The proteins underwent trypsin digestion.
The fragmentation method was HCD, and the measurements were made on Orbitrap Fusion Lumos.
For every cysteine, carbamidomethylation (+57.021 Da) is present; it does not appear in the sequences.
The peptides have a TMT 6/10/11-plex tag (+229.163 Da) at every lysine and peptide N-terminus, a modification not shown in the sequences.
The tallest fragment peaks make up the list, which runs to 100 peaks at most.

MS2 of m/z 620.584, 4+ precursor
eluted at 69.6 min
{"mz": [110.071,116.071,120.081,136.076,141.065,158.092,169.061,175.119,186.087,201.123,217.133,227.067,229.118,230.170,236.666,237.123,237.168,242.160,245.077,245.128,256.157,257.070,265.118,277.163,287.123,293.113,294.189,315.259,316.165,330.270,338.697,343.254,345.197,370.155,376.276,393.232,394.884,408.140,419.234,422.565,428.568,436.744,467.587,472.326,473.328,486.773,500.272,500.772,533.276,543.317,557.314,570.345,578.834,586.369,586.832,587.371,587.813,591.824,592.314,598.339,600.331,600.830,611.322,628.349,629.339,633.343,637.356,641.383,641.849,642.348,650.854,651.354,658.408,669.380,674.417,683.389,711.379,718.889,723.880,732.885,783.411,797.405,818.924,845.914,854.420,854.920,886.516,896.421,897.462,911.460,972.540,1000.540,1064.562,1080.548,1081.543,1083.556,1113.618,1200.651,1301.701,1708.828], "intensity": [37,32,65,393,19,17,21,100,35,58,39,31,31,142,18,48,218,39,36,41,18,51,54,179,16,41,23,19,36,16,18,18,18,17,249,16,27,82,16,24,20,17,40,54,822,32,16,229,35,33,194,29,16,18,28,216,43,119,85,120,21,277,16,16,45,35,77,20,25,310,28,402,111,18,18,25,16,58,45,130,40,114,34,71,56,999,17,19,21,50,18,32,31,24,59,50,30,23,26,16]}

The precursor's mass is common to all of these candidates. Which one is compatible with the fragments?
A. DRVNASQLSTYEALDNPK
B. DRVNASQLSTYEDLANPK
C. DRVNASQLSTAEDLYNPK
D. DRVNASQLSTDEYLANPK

B, sequence DRVNASQLSTYEDLANPK. Matched b and y ions per candidate: 19 for A, 22 for B, 16 for C and 20 for D.

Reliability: 99%
Ions assigned:
136.076	imm Y
158.092	int. NA-CO
186.087	int. NA
201.123	int. LS
227.067	int. ED-H2O
229.118	int. DL
230.170	whole tag
237.123	int. TY-CO
237.168	y2++
245.077	int. ED
265.118	int. TY
293.113	int. YE
294.189	y3++
345.197	b1
376.276	y1
408.140	int. YED
436.744	b6++
473.328	y2
500.772	b7++
557.314	b8++
570.345	y3-NH3
587.371	y3
591.824	b9-H2O++
592.314	b9-NH3++
600.830	b9++
641.383	y4-NH3
642.348	b10-H2O++
651.354	b10++
658.408	y4
723.880	b11-H2O++
732.885	b11++
797.405	b12++
845.914	b13-H2O++
854.920	b13++
886.516	y6
911.460	b14++
972.540	a7
1000.540	b7
1113.618	b8
1200.651	b9
1301.701	b10
1708.828	b13